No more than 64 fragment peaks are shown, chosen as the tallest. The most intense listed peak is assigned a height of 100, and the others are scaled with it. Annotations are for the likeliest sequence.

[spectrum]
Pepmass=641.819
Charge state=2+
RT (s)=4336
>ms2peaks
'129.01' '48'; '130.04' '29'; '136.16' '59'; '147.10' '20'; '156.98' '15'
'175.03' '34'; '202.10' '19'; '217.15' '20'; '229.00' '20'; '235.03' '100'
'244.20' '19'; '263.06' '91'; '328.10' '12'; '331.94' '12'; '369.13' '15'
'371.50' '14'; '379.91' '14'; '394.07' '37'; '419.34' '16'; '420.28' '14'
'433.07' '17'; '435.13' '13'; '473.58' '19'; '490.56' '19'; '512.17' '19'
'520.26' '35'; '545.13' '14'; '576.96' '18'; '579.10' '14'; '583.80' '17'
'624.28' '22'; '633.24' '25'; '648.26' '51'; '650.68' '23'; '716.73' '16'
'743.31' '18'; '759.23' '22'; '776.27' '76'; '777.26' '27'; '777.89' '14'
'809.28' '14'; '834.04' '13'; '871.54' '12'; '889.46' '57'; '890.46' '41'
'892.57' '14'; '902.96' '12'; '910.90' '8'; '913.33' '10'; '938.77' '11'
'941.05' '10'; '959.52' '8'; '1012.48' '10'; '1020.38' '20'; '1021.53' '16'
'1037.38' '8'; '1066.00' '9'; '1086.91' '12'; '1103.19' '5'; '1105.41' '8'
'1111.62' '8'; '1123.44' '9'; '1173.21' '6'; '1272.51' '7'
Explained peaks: y1 at 175.03 | y4 at 520.26 | y5 at 648.26 | y6 at 776.27 | y7 at 889.46 | y8 at 1020.38 | b2 at 263.06 | b3 at 394.07 | y1-H2O at 156.98 | a2 at 235.03 | y6 13C at 777.26 | y7 13C at 890.46 | y8 13C at 1021.53
Shortlist:
#1 DFMLQQTMLR, almost certain, 99%
Modified residues: none
Molecular formula: C55H91N15O16S2
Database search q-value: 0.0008
Neutral mass: 1281.623 Da

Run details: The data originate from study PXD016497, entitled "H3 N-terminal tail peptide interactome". Origin (species): Xenopus laevis. Recorded for this sample: material: egg extract; extract: biotinylated H3.3 N-terminal tail peptide pull-down, streptavidin beads. Protein cleavage by trypsin. Tandem mass spectra were obtained on Orbitrap Fusion by means of HCD fragmentation. Low-resolution MS/MS; allow 0.5 m/z on fragment masses.